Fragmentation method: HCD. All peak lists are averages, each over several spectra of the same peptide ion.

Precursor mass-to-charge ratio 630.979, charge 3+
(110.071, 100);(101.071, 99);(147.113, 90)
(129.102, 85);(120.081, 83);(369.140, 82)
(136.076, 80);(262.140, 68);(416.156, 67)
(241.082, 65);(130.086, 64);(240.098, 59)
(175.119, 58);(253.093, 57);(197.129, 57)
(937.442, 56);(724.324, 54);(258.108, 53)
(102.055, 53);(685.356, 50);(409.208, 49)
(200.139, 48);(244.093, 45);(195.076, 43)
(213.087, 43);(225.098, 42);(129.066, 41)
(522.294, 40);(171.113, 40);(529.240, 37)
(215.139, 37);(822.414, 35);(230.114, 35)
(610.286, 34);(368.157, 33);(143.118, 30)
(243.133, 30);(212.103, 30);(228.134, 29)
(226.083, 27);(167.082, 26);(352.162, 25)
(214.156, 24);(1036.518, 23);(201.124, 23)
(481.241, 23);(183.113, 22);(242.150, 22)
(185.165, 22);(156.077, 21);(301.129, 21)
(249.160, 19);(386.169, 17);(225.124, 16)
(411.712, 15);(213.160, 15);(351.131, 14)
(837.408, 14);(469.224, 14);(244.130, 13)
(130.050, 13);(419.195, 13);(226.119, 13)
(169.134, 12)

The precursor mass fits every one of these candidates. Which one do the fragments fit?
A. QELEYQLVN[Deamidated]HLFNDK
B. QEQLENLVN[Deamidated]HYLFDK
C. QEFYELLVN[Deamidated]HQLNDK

It is B, QEQLENLVN[Deamidated]HYLFDK. Matched b and y ions stand at 3 for A, 12 for B and 3 for C.

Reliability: secure
Ions assigned: a1 101.071, E immonium 102.055, H immonium 110.071, F immonium 120.081, y1-H2O 129.102, y1-NH3 130.086, Y immonium 136.076, y1 147.113, LV-CO internal 185.165, NL-CO internal 200.139, LV internal 213.160, QL-CO internal 214.156, LE-CO internal 215.139, N[Deamidated]H-CO internal 225.098, LE-H2O internal 225.124, EN-H2O internal 226.083, NL internal 228.134, a2 230.114, b2-H2O 240.098, b2-NH3 241.082, QL internal 242.150, LE internal 243.133, EN internal 244.093, y2-H2O 244.130, N[Deamidated]H internal 253.093, b2 258.108, y2 262.140, HY internal 301.129, VN[Deamidated]H internal 352.162, b3-H2O 368.157, b3-NH3 369.140, b3 386.169, y3 409.208, y6++ 411.712, N[Deamidated]HY internal 416.156, y7++ 469.224, b4-H2O 481.241, y4 522.294, N[Deamidated]HYL internal 529.240, b5-H2O 610.286, y5 685.356, b6-H2O 724.324, y6 822.414, b7-H2O 837.408, y7 937.442, y8 1036.518